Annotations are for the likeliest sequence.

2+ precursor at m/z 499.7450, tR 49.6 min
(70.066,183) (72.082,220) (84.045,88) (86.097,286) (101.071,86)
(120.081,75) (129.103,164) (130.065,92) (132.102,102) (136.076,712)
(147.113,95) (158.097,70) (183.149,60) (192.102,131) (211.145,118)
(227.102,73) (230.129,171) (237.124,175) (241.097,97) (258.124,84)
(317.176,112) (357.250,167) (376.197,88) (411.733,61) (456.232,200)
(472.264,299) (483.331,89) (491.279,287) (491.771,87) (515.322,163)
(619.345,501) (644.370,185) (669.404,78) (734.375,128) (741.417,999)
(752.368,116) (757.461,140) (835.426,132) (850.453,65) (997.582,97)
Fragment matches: Imm-P = 70.066; Imm-V = 72.082; Imm-E-H2O = 84.045; Imm-F = 120.081; y1-H2O = 129.103; Imm-Y = 136.076; y1 = 147.113; a2 = 237.124; y5 = 619.345; y6 = 734.375; y7 = 835.426
Call: YTDPEVFK
Confidence: almost certain
Close rivals: n/a
Chemical formula: C47H67N9O15
Monoisotopic mass: 997.4757 Da
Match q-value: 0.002
Source protein: Prostacyclin synthase (PTGIS, Q16647)
Measured neutral mass: 997.475 Da
Stretches of unproven order: P4-F7

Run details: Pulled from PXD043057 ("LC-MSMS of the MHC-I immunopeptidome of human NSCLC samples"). Sample species: Homo sapiens. Experimental condition: material: lung tumor tissue; clinical group: non-small cell lung carcinoma; extract: MHC class I immunoprecipitation (W6/32), eluted peptides. Enzyme field: none; sample not digested. The experiment used orbitrap as its mass spectrometer.